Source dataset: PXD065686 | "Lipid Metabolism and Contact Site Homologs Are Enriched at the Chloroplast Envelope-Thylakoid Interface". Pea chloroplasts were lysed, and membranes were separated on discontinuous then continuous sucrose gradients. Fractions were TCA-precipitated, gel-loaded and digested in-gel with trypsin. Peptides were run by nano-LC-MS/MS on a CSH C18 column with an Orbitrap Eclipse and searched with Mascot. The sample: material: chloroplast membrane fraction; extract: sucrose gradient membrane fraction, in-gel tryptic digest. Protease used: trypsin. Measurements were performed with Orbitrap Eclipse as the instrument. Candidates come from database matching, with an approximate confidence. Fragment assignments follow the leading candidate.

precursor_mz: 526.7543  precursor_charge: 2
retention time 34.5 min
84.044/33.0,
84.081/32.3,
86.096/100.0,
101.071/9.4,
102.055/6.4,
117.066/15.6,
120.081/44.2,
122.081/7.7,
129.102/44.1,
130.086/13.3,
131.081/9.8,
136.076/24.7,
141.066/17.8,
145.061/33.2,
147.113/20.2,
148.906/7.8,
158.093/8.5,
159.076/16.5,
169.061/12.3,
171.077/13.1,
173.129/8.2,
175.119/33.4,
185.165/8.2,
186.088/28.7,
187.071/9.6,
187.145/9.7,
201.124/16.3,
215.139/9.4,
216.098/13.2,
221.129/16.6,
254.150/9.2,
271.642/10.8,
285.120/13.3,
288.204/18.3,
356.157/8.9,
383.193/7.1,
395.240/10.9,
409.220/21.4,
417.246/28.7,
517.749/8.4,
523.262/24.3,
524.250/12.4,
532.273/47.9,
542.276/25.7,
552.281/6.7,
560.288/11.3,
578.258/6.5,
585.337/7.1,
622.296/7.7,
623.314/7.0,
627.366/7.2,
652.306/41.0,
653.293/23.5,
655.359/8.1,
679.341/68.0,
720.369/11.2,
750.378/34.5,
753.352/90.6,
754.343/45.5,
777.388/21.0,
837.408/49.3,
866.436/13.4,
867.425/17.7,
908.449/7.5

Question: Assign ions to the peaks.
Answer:
  175.119 y1
  288.204 y2
  417.246 y3
  532.273 y4
  679.341 y5
  750.378 y6
  837.408 y7
  908.449 y8
  145.061 b2
  216.098 b3
  158.093 y1-NH3
  285.120 b4-H2O
  356.157 b5-H2O
  117.066 a2
  517.749 p-H2O 2+
  84.044 immonium E-H2O
  86.096 immonium L/I
  102.055 immonium E
  120.081 immonium F

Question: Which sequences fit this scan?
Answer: SGASAFN(deam)ELR
Certainty: 0.99

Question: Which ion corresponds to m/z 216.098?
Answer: That peak, m/z 216.098, is b3: the first 3 residues (SGA), charge 1+.

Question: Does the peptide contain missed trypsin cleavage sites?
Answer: Zero.

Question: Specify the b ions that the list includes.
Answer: b2 and b3.